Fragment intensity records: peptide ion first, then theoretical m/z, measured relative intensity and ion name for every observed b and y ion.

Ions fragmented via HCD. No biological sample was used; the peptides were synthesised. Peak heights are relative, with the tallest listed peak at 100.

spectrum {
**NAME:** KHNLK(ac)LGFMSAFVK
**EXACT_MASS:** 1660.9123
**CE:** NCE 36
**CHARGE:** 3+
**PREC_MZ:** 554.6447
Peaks
999.53 : 26.0 y9
980.57 : 8.0 b8
886.45 : 100.0 y8
833.50 : 12.0 b7
829.43 : 36.0 y7
776.48 : 12.0 b6
682.36 : 82.0 y6
663.39 : 44.0 b5
551.32 : 90.0 y5
493.29 : 40.0 b4
464.29 : 23.0 y4
393.25 : 39.0 y3
332.20 : 62.0 b5²⁺
266.16 : 35.0 b2
247.15 : 7.0 b4²⁺
246.18 : 42.0 y2
147.11 : 55.0 y1
}

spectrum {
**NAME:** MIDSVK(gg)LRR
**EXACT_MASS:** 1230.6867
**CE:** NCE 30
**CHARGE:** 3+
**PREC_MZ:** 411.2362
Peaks
550.83 : 52.0 y8²⁺
494.29 : 100.0 y7²⁺
436.77 : 43.0 y6²⁺
393.26 : 2.0 y5²⁺
343.72 : 1.0 y4²⁺
245.13 : 3.0 b2
175.12 : 7.0 y1
}

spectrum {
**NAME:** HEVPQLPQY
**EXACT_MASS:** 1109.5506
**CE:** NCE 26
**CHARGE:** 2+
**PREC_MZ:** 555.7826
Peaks
929.48 : 13.0 b8
801.43 : 3.0 b7
745.39 : 5.0 y6
704.37 : 100.0 b6
591.29 : 18.0 b5
520.28 : 5.0 y4
407.19 : 80.0 y3
401.22 : 2.0 b7²⁺
366.18 : 25.0 b3
352.69 : 4.0 b6²⁺
310.14 : 5.0 y2
296.15 : 3.0 b5²⁺
267.11 : 5.0 b2
182.08 : 13.0 y1
}

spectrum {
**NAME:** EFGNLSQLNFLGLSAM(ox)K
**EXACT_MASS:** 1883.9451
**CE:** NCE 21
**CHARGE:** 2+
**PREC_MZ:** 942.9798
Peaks
1608.84 : 10.0 y15
1591.81 : 6.7 b15
1520.77 : 6.7 b14
1437.78 : 23.3 y13
1433.74 : 16.7 b13
1324.69 : 100.0 y12
1263.64 : 23.3 b11
1237.66 : 43.3 y11
1150.55 : 13.3 b10
1109.60 : 60.0 y10
1003.48 : 6.7 b9
996.52 : 73.3 y9
889.44 : 23.3 b8
882.48 : 26.7 y8
804.92 : 33.3 y15²⁺
776.36 : 16.7 b7
735.41 : 33.3 y7
648.30 : 10.0 b6
622.32 : 83.3 y6
565.30 : 10.0 y5
561.27 : 30.0 b5
452.22 : 76.7 y4
448.18 : 16.7 b4
365.19 : 23.3 y3
294.15 : 10.0 y2
277.12 : 6.7 b2
147.11 : 10.0 y1
}

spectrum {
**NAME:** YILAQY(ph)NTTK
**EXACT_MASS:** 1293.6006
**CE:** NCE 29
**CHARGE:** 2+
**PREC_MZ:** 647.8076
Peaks
1131.54 : 2.0 y9
1018.46 : 100.0 y8
905.38 : 70.0 y7
834.34 : 25.0 y6
706.28 : 18.0 y5
509.73 : 27.0 y8²⁺
453.19 : 8.0 y7²⁺
417.67 : 7.0 y6²⁺
390.24 : 12.0 b3
277.15 : 61.0 b2
248.16 : 10.0 y2
147.11 : 22.0 y1
}

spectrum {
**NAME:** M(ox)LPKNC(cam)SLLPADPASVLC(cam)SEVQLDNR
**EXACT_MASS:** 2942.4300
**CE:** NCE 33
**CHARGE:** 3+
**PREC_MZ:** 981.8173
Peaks
1702.81 : 4.0 y15
1587.78 : 33.0 y14
1490.73 : 10.0 y13
1419.69 : 28.0 y12
1356.67 : 16.0 b12
1332.66 : 21.0 y11
1293.64 : 5.0 y23²⁺
1241.64 : 8.0 b11
1233.59 : 98.0 y10
1120.51 : 94.0 y9
1073.55 : 43.0 b9
960.46 : 84.0 b8
873.44 : 19.0 y7
847.38 : 12.0 b7
794.39 : 6.0 y14²⁺
744.40 : 41.0 y6
645.33 : 37.0 y5
600.32 : 5.0 b5
517.27 : 24.0 y4
424.19 : 6.0 b7²⁺
404.19 : 26.0 y3
289.16 : 100.0 y2
261.13 : 16.0 b2
175.12 : 24.0 y1
}

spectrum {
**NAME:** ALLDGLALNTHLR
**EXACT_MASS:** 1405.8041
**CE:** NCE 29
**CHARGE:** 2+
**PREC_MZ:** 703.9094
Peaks
1232.70 : 3.0 b12
1222.69 : 31.0 y11
1119.62 : 4.0 b11
1109.61 : 77.0 y10
994.58 : 55.0 y9
937.56 : 17.0 y8
824.47 : 100.0 y7
767.47 : 2.0 b8
753.44 : 51.0 y6
668.39 : 6.0 y12²⁺
654.38 : 8.0 b7
640.35 : 39.0 y5
611.85 : 49.0 y11²⁺
583.34 : 8.0 b6
555.31 : 15.0 y10²⁺
526.31 : 14.0 y4
497.79 : 19.0 y9²⁺
470.26 : 20.0 b5
469.28 : 2.0 y8²⁺
425.26 : 9.0 y3
413.24 : 9.0 b4
412.74 : 6.0 y7²⁺
298.21 : 8.0 b3
288.20 : 9.0 y2
185.13 : 49.0 b2
175.12 : 10.0 y1
}

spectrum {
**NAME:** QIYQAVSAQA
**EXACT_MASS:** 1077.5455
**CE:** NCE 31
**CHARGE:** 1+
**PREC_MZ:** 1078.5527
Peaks
703.38 : 26.2 b6
604.31 : 100.0 b5
533.27 : 39.4 b4
405.21 : 86.9 b3
242.15 : 62.3 b2
218.11 : 22.9 y2
}

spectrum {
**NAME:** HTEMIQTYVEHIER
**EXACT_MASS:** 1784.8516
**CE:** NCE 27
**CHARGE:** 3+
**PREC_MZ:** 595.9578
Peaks
1232.56 : 10.0 b10
1174.59 : 17.0 y9
1046.53 : 54.0 y8
1004.45 : 23.0 b8
945.48 : 49.0 y7
841.39 : 38.0 b7
824.90 : 39.0 y13²⁺
806.38 : 17.0 b13²⁺
782.42 : 84.0 y6
774.38 : 31.0 y12²⁺
740.34 : 31.0 b6
709.86 : 12.0 y11²⁺
685.31 : 14.0 b11²⁺
683.35 : 100.0 y5
644.34 : 13.0 y10²⁺
612.28 : 53.0 b5
587.80 : 28.0 y9²⁺
554.30 : 62.0 y4
523.77 : 29.0 y8²⁺
502.73 : 13.0 b8²⁺
499.20 : 44.0 b4
473.24 : 17.0 y7²⁺
417.25 : 27.0 y3
391.71 : 20.0 y6²⁺
370.67 : 17.0 b6²⁺
342.18 : 10.0 y5²⁺
306.64 : 13.0 b5²⁺
304.16 : 13.0 y2
277.66 : 22.0 y4²⁺
239.11 : 31.0 b2
175.12 : 28.0 y1
}

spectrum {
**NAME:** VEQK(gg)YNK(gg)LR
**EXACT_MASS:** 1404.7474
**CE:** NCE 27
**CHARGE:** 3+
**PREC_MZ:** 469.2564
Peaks
1049.59 : 13.0 y6
876.42 : 4.0 b6
807.45 : 81.0 y5
762.38 : 9.0 b5
653.85 : 74.0 y8²⁺
644.38 : 100.0 y4
616.33 : 35.0 b8²⁺
599.31 : 16.0 b4
589.33 : 79.0 y7²⁺
559.78 : 6.0 b7²⁺
530.34 : 69.0 y3
525.30 : 65.0 y6²⁺
438.71 : 2.0 b6²⁺
404.23 : 14.0 y5²⁺
357.18 : 15.0 b3
322.70 : 11.0 y4²⁺
300.16 : 2.0 b4²⁺
288.20 : 67.0 y2
265.67 : 8.0 y3²⁺
229.12 : 95.0 b2
175.12 : 34.0 y1
}